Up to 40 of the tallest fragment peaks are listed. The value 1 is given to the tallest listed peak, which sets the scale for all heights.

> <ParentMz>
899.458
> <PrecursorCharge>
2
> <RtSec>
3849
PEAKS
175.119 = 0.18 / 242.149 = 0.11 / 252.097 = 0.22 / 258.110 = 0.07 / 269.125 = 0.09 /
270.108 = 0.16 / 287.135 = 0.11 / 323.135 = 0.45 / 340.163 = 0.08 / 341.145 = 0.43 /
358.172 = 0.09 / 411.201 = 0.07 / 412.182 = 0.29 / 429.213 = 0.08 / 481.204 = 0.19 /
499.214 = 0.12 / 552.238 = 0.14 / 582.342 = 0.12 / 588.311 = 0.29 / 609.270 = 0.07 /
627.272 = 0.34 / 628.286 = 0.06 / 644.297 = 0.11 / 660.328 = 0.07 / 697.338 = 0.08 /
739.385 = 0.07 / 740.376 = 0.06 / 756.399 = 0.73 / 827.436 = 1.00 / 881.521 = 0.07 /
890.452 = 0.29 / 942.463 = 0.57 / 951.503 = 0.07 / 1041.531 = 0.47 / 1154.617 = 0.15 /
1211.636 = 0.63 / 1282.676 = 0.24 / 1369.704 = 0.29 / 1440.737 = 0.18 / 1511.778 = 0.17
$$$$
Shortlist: unknown
Observed mass: 1796.901 Da

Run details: Organism of origin: Mus musculus. For digestion, trypsin was used. The spectra come from Q Exactive Plus, and fragmentation was by HCD.